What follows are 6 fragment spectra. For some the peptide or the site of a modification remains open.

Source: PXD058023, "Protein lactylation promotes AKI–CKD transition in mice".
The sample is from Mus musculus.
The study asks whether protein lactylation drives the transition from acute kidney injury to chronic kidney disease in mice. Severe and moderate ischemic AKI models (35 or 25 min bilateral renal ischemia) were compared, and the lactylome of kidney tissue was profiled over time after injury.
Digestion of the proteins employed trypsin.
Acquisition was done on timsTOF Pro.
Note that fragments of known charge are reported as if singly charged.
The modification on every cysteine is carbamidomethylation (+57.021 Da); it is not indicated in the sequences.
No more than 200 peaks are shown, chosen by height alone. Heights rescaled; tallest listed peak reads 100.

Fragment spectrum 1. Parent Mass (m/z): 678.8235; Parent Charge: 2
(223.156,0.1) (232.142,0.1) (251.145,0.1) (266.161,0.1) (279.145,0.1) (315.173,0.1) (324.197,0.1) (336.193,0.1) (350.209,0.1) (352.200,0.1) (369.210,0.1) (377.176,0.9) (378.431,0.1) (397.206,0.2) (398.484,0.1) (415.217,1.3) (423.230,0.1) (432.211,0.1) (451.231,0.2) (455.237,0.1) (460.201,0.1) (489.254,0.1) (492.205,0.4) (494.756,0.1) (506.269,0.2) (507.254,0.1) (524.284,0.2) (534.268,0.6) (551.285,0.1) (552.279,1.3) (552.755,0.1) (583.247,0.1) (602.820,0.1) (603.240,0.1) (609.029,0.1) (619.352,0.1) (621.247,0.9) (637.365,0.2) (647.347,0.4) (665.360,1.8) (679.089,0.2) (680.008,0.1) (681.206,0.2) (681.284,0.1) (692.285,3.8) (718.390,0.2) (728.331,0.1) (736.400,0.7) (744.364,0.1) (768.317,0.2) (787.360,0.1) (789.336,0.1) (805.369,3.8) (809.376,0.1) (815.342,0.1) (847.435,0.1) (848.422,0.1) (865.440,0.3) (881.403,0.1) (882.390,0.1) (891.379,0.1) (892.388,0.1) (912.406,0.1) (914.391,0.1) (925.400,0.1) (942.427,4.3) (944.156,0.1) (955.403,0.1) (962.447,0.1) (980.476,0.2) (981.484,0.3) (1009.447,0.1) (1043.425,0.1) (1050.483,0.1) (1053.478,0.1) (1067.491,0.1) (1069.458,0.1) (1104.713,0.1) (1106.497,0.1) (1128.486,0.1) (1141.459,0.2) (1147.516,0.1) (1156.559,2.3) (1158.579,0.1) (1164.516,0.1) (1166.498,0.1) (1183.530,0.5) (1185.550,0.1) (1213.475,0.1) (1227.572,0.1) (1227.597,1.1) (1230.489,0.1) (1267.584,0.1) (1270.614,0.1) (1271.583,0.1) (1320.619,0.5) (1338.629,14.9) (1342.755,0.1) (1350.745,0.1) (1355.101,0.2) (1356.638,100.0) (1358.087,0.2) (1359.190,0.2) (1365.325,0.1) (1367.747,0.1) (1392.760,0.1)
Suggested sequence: EAK[+86.0368]HIAEDSDR
Probability correct: 40%
Alternative assignments: none of these [60%]
Neutral mass: 1355.632 Da
Marked peaks: 377.176 y3; 397.206 b3-H2O; 415.217 b3; 492.205 y4; 524.284 a4; 534.268 b4-H2O; 552.279 b4; 603.240 y5-H2O; 621.247 y5; 637.365 a5; 647.347 b5-H2O; 665.360 b5; 692.285 y6; 718.390 b6-H2O; 736.400 b6; 787.360 y7-H2O; 805.369 y7; 847.435 b7-H2O; 848.422 b7-NH3; 865.440 b7; 925.400 y8-NH3; 942.427 y8; 980.476 b8; 981.484 b8 M+1; 1050.483 b9-NH3; 1067.491 b9; 1156.559 y9; 1164.516 b10-H2O; 1227.597 y10; 1356.638 p

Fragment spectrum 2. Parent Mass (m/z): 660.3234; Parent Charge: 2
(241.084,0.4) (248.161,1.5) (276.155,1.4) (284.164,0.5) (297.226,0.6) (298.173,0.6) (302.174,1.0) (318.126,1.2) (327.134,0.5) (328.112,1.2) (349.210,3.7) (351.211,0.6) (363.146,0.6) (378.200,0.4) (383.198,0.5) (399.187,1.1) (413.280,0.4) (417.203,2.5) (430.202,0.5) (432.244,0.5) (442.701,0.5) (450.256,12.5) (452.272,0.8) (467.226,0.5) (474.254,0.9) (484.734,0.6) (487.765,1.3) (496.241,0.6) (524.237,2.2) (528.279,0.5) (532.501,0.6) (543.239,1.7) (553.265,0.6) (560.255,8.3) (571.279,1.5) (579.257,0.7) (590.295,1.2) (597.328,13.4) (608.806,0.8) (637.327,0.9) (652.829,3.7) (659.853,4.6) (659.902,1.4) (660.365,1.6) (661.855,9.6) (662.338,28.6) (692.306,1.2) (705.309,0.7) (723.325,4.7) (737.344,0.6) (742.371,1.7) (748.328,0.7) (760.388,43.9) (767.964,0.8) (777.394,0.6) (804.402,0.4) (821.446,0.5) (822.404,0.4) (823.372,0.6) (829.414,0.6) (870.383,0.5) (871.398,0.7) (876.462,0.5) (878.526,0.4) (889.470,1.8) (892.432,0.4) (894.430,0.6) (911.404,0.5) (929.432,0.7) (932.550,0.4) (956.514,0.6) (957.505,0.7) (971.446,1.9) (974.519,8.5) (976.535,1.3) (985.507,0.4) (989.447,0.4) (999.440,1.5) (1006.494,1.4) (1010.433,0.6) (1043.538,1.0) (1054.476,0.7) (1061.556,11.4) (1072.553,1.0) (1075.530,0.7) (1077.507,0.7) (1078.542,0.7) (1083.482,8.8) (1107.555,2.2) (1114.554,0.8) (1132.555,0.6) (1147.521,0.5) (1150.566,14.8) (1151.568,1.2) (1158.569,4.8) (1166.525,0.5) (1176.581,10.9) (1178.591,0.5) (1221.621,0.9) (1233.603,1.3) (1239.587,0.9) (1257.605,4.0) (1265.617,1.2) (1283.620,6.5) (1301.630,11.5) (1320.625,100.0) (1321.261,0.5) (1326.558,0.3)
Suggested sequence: no peptide assigned
Neutral mass: 1318.632 Da

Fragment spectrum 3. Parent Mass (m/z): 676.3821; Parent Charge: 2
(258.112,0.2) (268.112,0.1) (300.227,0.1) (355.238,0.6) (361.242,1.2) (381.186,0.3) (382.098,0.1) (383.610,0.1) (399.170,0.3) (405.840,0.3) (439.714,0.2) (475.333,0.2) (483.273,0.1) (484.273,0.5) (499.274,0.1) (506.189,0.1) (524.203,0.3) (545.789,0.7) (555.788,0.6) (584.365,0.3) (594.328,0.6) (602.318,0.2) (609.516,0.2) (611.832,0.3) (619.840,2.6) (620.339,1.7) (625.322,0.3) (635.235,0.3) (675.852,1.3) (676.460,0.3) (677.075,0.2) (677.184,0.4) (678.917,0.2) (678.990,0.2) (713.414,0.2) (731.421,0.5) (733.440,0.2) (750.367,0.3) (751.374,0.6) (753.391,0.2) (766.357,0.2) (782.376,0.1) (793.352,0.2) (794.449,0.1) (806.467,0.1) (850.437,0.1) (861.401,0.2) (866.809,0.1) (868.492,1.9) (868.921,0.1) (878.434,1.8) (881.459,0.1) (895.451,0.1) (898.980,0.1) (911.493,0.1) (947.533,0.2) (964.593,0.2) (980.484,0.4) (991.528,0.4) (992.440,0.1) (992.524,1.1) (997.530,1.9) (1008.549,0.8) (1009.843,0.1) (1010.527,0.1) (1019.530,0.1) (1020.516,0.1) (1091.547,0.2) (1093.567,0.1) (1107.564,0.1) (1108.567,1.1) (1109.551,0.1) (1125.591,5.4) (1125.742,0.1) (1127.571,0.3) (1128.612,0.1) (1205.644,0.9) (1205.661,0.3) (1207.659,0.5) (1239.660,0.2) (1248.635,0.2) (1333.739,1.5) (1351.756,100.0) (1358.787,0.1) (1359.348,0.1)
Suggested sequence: ILQEHEQIK[+86.0368]K
Probability correct: 40%
Alternative assignments: none of these [60%]
Neutral mass: 1350.750 Da
Marked peaks: 355.238 b3; 361.242 y2; 484.273 b4; 499.274 y7++; 594.328 b9-H2O++; 619.840 y9++; 620.339 y9++ M+1; 713.414 y5-H2O; 731.421 y5; 850.437 a7; 861.401 b7-NH3; 868.492 y6; 878.434 b7; 991.528 b8; 997.530 y7; 1108.567 y8-NH3; 1125.591 y8; 1205.644 b9; 1351.756 p

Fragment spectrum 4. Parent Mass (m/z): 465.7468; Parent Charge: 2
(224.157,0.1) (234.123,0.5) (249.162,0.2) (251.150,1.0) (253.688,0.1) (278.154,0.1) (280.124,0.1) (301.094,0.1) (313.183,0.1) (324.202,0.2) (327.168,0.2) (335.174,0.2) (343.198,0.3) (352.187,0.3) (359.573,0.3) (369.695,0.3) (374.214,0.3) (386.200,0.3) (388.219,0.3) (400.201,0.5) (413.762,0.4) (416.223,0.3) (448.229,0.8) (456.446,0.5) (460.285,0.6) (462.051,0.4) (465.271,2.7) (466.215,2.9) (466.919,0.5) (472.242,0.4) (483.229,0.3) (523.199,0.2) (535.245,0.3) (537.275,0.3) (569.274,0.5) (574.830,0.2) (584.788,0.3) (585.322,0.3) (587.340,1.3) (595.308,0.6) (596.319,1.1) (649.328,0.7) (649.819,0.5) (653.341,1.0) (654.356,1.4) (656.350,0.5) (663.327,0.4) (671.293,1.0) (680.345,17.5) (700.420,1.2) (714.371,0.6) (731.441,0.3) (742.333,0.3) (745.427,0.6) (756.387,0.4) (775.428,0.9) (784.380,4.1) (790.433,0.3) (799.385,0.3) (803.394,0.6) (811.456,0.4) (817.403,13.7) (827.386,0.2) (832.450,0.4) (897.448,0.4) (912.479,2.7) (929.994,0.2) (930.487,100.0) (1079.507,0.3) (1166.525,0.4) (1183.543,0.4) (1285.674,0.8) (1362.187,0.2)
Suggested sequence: LHK[+86.0368]MGMK
Probability correct: 85%
Alternative assignments: none of these [15%]
Modifications: hydroxyisobutyrylation on K3
Molecular formula: C40H71N11O10S2
Mass error: -3.9 ppm
Neutral mass: 929.479 Da
Marked peaks: 251.150 b2; 278.154 y2; 335.174 y3; 596.319 b4; 653.341 b5; 680.345 y5; 756.387 a6; 784.380 b6; 817.403 y6; 930.487 p

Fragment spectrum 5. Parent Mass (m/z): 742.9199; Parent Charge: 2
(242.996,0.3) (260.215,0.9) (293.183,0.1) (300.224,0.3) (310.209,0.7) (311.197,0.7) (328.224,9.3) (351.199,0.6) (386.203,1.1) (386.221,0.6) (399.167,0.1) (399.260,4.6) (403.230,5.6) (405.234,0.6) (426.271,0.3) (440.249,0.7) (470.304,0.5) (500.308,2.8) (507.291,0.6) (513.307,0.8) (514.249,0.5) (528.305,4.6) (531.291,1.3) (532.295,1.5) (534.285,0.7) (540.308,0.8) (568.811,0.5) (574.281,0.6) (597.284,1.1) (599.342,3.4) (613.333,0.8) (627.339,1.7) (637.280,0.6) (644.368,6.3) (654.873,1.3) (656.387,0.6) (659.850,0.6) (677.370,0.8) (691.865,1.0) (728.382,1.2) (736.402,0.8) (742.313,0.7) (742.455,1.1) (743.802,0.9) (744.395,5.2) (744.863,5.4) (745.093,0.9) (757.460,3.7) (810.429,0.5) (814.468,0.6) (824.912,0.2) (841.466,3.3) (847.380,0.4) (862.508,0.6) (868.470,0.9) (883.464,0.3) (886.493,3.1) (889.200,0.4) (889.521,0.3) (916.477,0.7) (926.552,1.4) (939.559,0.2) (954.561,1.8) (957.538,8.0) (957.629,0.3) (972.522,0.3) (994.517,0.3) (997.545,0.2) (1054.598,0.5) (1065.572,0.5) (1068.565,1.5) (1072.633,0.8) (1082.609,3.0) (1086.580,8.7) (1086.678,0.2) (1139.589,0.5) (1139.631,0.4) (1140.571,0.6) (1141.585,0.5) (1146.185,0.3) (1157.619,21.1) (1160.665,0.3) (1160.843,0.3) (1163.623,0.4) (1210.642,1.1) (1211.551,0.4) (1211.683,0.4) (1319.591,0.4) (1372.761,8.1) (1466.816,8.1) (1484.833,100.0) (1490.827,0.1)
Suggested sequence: LK[+86.0368]AEAELLQQQK
Probability correct: 90%
Modifications: hydroxyisobutyrylation on K2
Molecular formula: C65H113N17O22
Mass error: +0.4 ppm
Neutral mass: 1483.825 Da
Marked peaks: 300.224 a2; 310.209 b2-H2O; 311.197 b2-NH3; 328.224 b2; 386.203 y3-NH3; 399.260 b3; 403.230 y3; 500.308 a4; 528.305 b4; 531.291 y4; 599.342 b5; 627.339 y5-NH3; 644.368 y5; 677.370 y11-H2O++; 728.382 b6; 757.460 y6; 841.466 b7; 886.493 y7; 926.552 a8; 954.561 b8; 957.538 y8; 1065.572 b9-NH3; 1068.565 y9-H2O; 1082.609 b9; 1086.580 y9; 1157.619 y10; 1484.833 p

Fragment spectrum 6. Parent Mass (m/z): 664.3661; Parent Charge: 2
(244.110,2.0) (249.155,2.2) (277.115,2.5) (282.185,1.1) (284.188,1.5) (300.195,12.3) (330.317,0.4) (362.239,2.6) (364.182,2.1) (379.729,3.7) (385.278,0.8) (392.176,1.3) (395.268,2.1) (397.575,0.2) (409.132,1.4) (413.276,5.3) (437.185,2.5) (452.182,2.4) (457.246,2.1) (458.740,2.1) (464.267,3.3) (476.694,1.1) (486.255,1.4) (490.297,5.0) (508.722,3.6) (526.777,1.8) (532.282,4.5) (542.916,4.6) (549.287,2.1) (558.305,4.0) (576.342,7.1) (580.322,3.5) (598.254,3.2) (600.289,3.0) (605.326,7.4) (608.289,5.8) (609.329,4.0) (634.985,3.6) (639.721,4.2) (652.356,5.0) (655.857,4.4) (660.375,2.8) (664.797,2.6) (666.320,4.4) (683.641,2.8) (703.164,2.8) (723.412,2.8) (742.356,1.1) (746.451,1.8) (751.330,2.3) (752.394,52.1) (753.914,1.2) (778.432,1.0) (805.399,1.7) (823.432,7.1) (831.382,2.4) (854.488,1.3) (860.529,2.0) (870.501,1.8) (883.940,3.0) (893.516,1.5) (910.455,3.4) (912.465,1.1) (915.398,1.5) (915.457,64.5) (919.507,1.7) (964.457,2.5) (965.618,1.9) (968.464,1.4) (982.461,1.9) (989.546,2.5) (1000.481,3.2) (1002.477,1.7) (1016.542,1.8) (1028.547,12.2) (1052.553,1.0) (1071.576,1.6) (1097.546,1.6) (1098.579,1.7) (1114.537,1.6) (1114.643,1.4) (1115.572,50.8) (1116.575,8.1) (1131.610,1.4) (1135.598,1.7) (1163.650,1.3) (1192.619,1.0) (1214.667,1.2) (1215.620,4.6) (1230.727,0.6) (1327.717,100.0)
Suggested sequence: LVSLYFDTK[+86.0368]R
Probability correct: 90%
Modifications: hydroxyisobutyrylation on K9
Molecular formula: C62H98N14O18
Mass error: -0.5 ppm
Neutral mass: 1326.718 Da
Marked peaks: 282.185 b3-H2O; 300.195 b3; 395.268 b4-H2O; 413.276 b4; 490.297 y3; 549.287 y8-H2O++; 576.342 b5; 605.326 y4; 655.857 p-NH3++; 723.412 b6; 752.394 y5; 915.457 y6; 1028.547 y7; 1097.546 y8-H2O; 1115.572 y8; 1116.575 y8 M+1; 1135.598 b9-H2O